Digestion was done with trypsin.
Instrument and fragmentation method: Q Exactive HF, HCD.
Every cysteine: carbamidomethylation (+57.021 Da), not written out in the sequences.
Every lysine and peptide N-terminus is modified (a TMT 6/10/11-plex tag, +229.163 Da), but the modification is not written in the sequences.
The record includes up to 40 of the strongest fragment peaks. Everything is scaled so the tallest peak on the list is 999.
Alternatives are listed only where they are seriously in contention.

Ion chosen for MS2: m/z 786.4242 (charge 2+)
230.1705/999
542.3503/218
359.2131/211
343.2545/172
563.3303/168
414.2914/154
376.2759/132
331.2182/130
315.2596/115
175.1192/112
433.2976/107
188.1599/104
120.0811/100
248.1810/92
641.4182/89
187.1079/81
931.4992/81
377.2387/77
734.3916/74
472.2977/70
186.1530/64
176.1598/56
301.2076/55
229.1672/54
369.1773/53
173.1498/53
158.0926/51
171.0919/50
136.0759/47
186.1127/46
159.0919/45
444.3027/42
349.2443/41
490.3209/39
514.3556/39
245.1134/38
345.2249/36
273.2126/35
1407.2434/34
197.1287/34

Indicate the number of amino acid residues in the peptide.
9 amino acid residues.

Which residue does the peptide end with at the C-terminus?
Lysine [K].

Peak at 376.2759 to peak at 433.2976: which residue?
The peaks are 57.0217 apart, matching glycine (G) with residue mass 57.0215.

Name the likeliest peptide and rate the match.
- ELFDEFEGK [very strong]

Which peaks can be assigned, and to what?
ion	m/z
imm(F)	120.0811
cleaved tag	230.1705
a1	331.2182
b1	359.2131
y1	376.2759
y2	433.2976
a2	444.3027
b2	472.2977
b4	734.3916

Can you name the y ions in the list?
y1 and y2.